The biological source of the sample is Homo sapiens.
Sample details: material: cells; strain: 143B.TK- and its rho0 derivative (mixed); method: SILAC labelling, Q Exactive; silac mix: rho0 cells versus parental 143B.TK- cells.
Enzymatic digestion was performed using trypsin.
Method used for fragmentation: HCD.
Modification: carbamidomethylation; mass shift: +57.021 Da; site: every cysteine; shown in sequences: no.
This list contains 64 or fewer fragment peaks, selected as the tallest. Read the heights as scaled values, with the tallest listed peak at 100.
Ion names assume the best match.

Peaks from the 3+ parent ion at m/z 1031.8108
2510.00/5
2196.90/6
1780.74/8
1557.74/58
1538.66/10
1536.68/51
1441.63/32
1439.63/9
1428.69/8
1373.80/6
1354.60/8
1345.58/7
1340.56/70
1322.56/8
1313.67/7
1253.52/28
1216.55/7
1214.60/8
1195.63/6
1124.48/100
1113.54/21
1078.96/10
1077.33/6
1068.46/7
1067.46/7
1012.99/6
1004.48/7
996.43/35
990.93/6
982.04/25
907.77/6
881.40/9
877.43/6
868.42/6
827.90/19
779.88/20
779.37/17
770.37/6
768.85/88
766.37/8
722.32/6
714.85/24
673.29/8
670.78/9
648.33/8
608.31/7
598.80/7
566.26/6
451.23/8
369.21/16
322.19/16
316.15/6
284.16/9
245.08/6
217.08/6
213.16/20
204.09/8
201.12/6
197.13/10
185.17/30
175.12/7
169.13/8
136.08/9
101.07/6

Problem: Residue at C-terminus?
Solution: Residue: arginine (R).

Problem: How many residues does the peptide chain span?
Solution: Residues: 29.

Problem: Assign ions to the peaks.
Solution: [(175.12, "y1 +R"), (322.19, "y2 +F"), (451.23, "y3 +E"), (566.26, "y4 +D"), (766.37, "y6 +SL"), (881.40, "y7 +D"), (996.43, "y8 +D"), (1067.46, "y9 +A"), (1124.48, "y10 +G"), (1253.52, "y11 +E"), (1340.56, "y12 +S"), (670.78, "y12(2+)"), (1439.63, "y13 +V"), (1536.68, "y14 +P"), (768.85, "y14(2+)"), (1780.74, "y16 +DE"), (990.93, "y18(2+) +TV"), (213.16, "b2 +LV"), (1113.54, "b11"), (1214.60, "b12 +T"), (1313.67, "b13 +V"), (1428.69, "b14 +D"), (714.85, "b14(2+)"), (1557.74, "b15 +E"), (779.37, "b15(2+)"), (827.90, "b16(2+) +P"), (877.43, "b17(2+) +V"), (1322.56, "y12-H2O"), (1345.58, "y25-NH3(2+)"), (369.21, "b4-H2O"), (598.80, "b12-H2O(2+)"), (648.33, "b13-H2O(2+)"), (770.37, "b15-H2O(2+)"), (868.42, "b17-H2O(2+)"), (185.17, "a2"), (169.13, "PV-CO internal"), (197.13, "PV internal"), (201.12, "TV internal"), (217.08, "SE internal"), (245.08, "DE internal"), (284.16, "PVS internal"), (316.15, "TVD internal"), (779.88, "b15(2+) 13C"), (1068.46, "y9 13C")]

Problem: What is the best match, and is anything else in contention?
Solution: LVSSPGRSEAETVDEPVSEGADDSLDEFR - 99%